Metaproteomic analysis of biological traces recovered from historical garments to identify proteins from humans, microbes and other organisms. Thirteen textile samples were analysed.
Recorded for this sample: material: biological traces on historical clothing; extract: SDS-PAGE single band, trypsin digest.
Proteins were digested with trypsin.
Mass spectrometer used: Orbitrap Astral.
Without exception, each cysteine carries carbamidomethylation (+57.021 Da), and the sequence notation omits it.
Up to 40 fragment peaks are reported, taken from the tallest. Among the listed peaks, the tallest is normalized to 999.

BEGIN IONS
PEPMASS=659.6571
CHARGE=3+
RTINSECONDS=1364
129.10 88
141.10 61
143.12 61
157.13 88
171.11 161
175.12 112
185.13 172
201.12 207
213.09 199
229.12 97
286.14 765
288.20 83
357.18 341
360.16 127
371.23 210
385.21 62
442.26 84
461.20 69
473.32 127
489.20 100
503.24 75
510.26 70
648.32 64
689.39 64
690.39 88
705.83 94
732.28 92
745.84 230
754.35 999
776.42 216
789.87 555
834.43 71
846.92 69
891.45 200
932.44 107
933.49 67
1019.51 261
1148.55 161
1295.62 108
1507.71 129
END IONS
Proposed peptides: {"LGDIAPDFEQDSSEGKIR": "99%"}
Elemental formula: C84H133N23O32
Monoisotopic mass: 1975.9487 Da
Error: +0.4 ppm
Share of listed intensity explained: 86%
Bond coverage: 15 of 17
Neutral mass: 1975.949 Da
Order taken from the database: S13-E14, G15-K16
Matched peaks:
- a2, 143.12
- internal IA-CO, 157.13
- b2, 171.11
- y1, 175.12
- internal IA, 185.13
- internal DI-CO, 201.12
- internal PD, 213.09
- internal DI, 229.12
- b3, 286.14
- y2, 288.20
- internal GDIA, 357.18
- internal PDF, 360.16
- y4, 473.32
- internal PDFE, 489.20
- y9^2+, 510.26
- y11^2+, 648.32
- y6, 689.39
- y12^2+, 705.83
- internal PDFEQD, 732.28
- y13-NH3^2+, 745.84
- y13^2+, 754.35
- y7, 776.42
- y14^2+, 789.87
- y8, 891.45
- y17^2+, 932.44
- y9, 1019.51
- y10, 1148.55
- y11, 1295.62
- y13, 1507.71